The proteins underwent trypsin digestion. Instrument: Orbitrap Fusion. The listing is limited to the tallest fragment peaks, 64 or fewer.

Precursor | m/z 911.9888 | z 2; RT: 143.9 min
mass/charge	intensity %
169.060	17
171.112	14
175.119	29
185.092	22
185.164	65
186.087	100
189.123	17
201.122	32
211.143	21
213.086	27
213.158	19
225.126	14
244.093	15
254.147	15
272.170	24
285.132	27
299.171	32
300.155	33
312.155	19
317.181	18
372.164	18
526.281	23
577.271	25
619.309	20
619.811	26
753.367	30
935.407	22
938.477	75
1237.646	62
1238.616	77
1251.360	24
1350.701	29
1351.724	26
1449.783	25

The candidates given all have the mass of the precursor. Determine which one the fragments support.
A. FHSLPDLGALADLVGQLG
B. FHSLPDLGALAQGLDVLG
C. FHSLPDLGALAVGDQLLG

A

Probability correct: 0.99
Fragment matches: y2 (189.123); y3 (317.181); b2 (285.132); b3 (372.164); b9 (938.477); b10^2 (526.281); b12 (1237.646); b12^2 (619.309); b13 (1350.701); b14 (1449.783); y2-H2O (171.112); y3-H2O (299.171); y3-NH3 (300.155); b12^2 13C (619.811)